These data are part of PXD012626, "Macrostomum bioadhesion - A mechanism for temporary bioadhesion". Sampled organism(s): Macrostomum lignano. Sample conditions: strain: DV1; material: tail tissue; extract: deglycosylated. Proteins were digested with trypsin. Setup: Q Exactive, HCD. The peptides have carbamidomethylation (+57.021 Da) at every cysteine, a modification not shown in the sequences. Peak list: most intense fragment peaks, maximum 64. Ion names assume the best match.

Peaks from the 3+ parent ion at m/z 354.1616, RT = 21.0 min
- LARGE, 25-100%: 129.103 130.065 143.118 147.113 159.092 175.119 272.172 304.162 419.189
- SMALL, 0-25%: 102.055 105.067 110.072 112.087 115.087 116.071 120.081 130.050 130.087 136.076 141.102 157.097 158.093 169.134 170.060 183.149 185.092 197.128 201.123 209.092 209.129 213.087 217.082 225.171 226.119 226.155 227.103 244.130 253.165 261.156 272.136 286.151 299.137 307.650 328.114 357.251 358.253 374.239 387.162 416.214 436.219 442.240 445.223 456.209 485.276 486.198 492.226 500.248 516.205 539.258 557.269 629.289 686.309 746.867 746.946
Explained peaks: 175.119 -> y1 +R | 304.162 -> y2 +E | 419.189 -> y3 +D | 226.155 -> b2 +KP | 456.209 -> b4 +DD | 158.093 -> y1-NH3 | 286.151 -> y2-H2O | 209.129 -> b2-NH3 | 105.067 -> b2-NH3++ | 328.114 -> internal PDD | 102.055 -> imm. E | 112.087 -> imm. R-NH3 | 159.092 -> imm. W
Rank 1: KPDDWDER
Confidence in the match: confident, 99%
Modifications: none; Elemental formula: C45H65N13O17; Monoisotopic mass: 1059.4621 Da; Bonds covered: 5 of 7; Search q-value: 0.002; Residues the ladder does not order: K1-P2